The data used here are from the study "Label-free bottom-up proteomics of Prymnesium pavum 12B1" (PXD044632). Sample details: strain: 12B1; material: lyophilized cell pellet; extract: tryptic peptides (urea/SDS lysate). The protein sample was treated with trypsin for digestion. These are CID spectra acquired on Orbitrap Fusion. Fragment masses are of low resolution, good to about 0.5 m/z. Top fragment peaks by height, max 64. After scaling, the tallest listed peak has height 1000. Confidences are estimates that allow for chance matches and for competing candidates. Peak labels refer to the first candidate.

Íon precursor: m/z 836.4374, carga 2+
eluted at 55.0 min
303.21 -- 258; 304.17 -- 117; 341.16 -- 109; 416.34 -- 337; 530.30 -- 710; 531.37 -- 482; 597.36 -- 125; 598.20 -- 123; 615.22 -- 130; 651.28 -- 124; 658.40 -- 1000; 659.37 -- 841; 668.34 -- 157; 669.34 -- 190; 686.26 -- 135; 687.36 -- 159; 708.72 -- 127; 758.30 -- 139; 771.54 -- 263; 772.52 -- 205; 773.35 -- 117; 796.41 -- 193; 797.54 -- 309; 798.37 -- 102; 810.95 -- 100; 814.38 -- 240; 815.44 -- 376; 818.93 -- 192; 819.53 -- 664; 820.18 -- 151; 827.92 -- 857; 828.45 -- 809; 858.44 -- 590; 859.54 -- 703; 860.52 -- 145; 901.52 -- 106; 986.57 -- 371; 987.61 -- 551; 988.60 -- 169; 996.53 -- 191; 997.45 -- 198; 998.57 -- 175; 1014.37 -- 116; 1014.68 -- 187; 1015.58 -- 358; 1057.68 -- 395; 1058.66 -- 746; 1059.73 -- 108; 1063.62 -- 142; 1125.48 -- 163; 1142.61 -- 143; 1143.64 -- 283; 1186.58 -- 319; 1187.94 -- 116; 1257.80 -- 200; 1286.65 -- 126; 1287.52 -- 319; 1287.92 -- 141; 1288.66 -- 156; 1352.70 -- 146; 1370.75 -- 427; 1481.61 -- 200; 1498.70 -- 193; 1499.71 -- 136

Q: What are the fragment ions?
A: y2 = 303.21 | y3 = 416.34 | y4 = 530.30 | y5 = 658.40 | y6 = 771.54 | y7 = 858.44 | y8 = 986.57 | y9 = 1057.68 | y11 = 1286.65 | b6 = 615.22 | b7 = 686.26 | b8 = 814.38 | b9 = 901.52 | b10 = 1014.68 | b11 = 1142.61 | b6-18 = 597.36 | b7-18 = 668.34 | b7-17 = 669.34 | b8-18 = 796.41 | b10-18 = 996.53 | b10-17 = 997.45 | b11-17 = 1125.48 | b13-17 = 1352.70 | precursor-18^2 = 827.92

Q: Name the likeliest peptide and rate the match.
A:
1) GTVQTQAQSIQNLQR (confident)

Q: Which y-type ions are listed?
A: y2, y3, y4, y5, y6, y7, y8, y9 and y11.

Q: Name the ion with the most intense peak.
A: m/z 658.40 = y5; the last 5 residues (QNLQR), charge 1+.

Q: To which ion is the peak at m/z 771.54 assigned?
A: The peak at m/z 771.54 is y6: the last 6 residues (IQNLQR), charge 1+.

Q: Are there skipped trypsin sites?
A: The peptide contains none.